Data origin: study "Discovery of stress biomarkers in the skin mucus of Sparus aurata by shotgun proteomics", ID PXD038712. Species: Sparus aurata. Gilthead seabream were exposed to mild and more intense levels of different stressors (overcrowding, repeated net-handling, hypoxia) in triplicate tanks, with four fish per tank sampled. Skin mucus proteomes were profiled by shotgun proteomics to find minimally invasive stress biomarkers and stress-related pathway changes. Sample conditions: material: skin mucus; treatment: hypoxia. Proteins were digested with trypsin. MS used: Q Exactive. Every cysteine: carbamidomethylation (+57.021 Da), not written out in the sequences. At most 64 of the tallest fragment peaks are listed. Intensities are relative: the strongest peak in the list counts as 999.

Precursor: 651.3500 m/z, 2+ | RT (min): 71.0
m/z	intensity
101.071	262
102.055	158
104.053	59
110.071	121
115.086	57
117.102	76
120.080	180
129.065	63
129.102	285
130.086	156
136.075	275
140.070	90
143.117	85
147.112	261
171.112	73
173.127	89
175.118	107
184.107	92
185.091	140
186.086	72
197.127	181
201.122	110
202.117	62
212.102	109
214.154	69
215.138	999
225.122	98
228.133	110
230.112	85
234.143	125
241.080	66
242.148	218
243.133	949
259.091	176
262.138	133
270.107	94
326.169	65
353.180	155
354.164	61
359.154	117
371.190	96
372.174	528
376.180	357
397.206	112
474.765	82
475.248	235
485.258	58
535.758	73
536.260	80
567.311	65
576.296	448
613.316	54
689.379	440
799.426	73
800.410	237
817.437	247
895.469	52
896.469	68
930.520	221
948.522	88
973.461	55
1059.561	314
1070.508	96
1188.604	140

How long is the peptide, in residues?
Number of residues: 11.

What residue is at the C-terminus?
K, that is, lysine.

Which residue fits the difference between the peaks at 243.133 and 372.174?
With a residue mass of 129.043, glutamate (E) matches the gap of 129.041.

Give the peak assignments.
147.112 = y1 | 262.138 = y2 | 376.180 = y3 | 475.248 = y4 | 576.296 = y5 | 689.379 = y6 | 817.437 = y7 | 930.520 = y8 | 1059.561 = y9 | 1188.604 = y10 | 243.133 = b2 | 372.174 = b3 | 485.258 = b4 | 613.316 = b5 | 129.102 = y1-H2O | 130.086 = y1-NH3 | 359.154 = y3-NH3 | 799.426 = y7-H2O | 800.410 = y7-NH3 | 225.122 = b2-H2O | 354.164 = b3-H2O | 215.138 = a2 | 173.127 = int(TV-CO) | 201.122 = int(TV) | 214.154 = int(LQ-CO) | 241.080 = int(EE-H2O) | 242.148 = int(LQ) | 259.091 = int(EE) | 353.180 = int(ELQ-H2O) | 371.190 = int(ELQ) | 101.071 = immonium Q | 102.055 = immonium E

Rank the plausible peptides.
IEELQLTVNDK, 99%